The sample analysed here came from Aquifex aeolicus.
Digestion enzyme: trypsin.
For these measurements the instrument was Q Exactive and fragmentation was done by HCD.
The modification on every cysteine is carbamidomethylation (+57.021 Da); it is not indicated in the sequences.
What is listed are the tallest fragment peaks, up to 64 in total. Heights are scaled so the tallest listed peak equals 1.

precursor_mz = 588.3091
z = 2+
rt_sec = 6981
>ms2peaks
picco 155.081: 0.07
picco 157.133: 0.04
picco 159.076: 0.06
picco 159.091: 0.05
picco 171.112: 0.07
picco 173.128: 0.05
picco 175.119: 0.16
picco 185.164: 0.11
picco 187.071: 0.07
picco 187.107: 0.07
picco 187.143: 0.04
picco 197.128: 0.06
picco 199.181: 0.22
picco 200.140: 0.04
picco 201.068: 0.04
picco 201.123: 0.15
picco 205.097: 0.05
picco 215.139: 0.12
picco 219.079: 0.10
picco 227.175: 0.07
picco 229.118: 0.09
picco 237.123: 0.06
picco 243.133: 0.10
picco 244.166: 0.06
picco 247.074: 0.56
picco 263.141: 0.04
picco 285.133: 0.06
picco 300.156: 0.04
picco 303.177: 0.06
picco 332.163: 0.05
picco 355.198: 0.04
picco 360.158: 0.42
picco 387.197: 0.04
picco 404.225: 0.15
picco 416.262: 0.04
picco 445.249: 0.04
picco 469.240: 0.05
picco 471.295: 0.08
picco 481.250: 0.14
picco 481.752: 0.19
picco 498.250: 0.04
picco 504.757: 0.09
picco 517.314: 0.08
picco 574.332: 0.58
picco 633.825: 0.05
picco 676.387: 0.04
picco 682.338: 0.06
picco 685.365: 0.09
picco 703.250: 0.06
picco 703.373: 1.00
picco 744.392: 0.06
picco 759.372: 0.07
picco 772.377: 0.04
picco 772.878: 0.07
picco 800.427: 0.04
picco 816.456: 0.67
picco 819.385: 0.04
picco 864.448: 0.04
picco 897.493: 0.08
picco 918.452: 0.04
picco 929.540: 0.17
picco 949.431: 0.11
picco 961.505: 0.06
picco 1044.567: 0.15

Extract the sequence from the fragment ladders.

The precursor's neutral mass is 1174.604 Da, given m/z 588.3091 and charge 2+.

For the y series, read from the C-terminus and start from water plus a proton (19.018):
y1 175.119: +156.101 = R
y 303.177: +128.058 = a gap consistent with Q, or A + G
y 404.225: +101.048 = T
y 517.314: +113.089 = L/I
y 574.332: +57.018 = G
y 703.373: +129.041 = E
y 816.456: +113.083 = L/I
y 929.540: +113.084 = L/I
y 1044.567: +115.027 = D
How far from the last y ion to MH+? 131.04 = M

b fragments, read from the N-terminus, starting with one proton (1.007):
b2 247.074: +246.067 = a gap consistent with D + M
b3 360.158: +113.084 = L/I

Result: MDLLEGLT<gap 128.058>R, incomplete where a mass is shown. Mass does not tell L from I, so L stands for either.

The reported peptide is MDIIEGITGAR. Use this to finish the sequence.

128.058 Da is GA, whose residues add up to 128.059.
The peptide's calculated mass is 1174.602 Da.

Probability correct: 0.99
Ions assigned:
mz,ion
175.119,y1
303.177,y3
404.225,y4
517.314,y5
574.332,y6
703.373,y7
816.456,y8
929.540,y9
1044.567,y10
247.074,b2
360.158,b3
387.197,y4-NH3
685.365,y7-H2O
219.079,a2
332.163,a3
159.076,int. TG
171.112,int. GI
187.071,int. EG
187.143,int. IT-CO
197.128,int. IT-H2O
199.181,int. II-CO
201.123,int. DI-CO
215.139,int. IT
227.175,int. II
229.118,int. DI
243.133,int. IE
300.156,int. IEG